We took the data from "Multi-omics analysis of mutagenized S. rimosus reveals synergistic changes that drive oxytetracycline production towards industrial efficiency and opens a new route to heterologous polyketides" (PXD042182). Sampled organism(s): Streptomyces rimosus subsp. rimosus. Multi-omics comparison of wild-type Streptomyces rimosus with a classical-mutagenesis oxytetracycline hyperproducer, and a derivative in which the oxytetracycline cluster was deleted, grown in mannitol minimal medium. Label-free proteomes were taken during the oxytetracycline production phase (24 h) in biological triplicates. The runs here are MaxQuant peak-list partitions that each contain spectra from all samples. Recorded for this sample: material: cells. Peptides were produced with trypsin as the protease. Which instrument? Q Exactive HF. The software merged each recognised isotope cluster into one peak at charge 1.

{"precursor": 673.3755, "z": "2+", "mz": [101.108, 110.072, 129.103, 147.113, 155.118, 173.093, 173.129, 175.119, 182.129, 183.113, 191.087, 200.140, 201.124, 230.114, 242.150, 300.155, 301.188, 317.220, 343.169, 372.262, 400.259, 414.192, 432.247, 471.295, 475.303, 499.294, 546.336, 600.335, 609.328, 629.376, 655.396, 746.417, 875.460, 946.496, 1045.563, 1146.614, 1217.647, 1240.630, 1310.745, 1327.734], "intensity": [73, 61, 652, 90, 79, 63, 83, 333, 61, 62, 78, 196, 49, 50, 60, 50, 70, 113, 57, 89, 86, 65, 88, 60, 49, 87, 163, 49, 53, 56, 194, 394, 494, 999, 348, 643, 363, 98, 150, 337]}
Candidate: KATVAEAEAATKR
Posterior probability: 0.99
Calculated monoisotopic mass: 1344.7361 Da
Error: +0.2 ppm
Cleavages seen: 9 of 12
Protein match: Large ribosomal subunit protein bL17 (rplQ, A0ABY3Z470)
Observed mass: 1344.736 Da
Order not shown by the fragments: A7-E8, A10-K12
Peak labels:
175.119: y1
475.303: y4
546.336: y5
746.417: y7
875.460: y8
946.496: y9
1045.563: y10
1146.614: y11
1217.647: y12
609.328: y12++
200.140: b2
301.188: b3
400.259: b4
471.295: b5
600.335: b6
182.129: b2-H2O
183.113: b2-NH3
101.108: a1
372.262: a4
173.093: int(AT)
173.129: int(TV-CO)
201.124: int(TV)
300.155: int(VAE)